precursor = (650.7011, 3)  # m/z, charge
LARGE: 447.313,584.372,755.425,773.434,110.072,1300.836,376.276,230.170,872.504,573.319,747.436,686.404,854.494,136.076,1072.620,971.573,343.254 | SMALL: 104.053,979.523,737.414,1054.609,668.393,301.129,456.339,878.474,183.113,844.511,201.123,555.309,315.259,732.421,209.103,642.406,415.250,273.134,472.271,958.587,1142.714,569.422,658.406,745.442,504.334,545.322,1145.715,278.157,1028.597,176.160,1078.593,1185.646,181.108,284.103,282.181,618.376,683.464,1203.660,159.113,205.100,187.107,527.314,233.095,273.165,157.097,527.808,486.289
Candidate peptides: {"(+229.16)-GQGTLSVVTMYHAK(+229.16)": 0.99}
Mods: a TMT 6/10/11-plex tag on the N-terminus and a TMT 6/10/11-plex tag on K14 | Molecular formula: C81[13C]8H146N20[15N]2O24S | Calculated monoisotopic mass: 1949.0810 Da | Precursor mass error: +0.2 ppm | Explained intensity: 82% | Bonds covered: 12 of 13 | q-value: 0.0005 | Source protein: Complement C3 (C3, P01024) | Organism: Homo sapiens
Fragment matches: y1 376.276, y2 447.313, y3 584.372, y4 747.436, y5 878.474, y6 979.523, y7 1078.593, b2 415.250, b3 472.271, b4 573.319, b5 686.404, b6 773.434, b7 872.504, b8 971.573, b9 1072.620, b10 1203.660, b4-H2O 555.309, b5-H2O 668.393, b6-H2O 755.425, b7-H2O 854.494, b9-H2O 1054.609, b10-H2O 1185.646, a4 545.322, a5 658.406, a6 745.442, a7 844.511, int(SV-CO) 159.113, int(HA-CO) 181.108, int(LS-H2O) 183.113, int(SV) 187.107, int(LS) 201.123, int(TM-CO) 205.100, int(HA) 209.103, int(TM) 233.095, int(YH-CO) 273.134, int(YH) 301.129, immonium M 104.053, immonium H 110.072, immonium Y 136.076, intact tag 230.170

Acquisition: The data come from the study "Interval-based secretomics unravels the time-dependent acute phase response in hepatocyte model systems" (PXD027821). Source organism: Homo sapiens. Sample details: material: secretome (cell culture supernatant). The digest was prepared with trypsin. What were the spectra measured on? Q Exactive.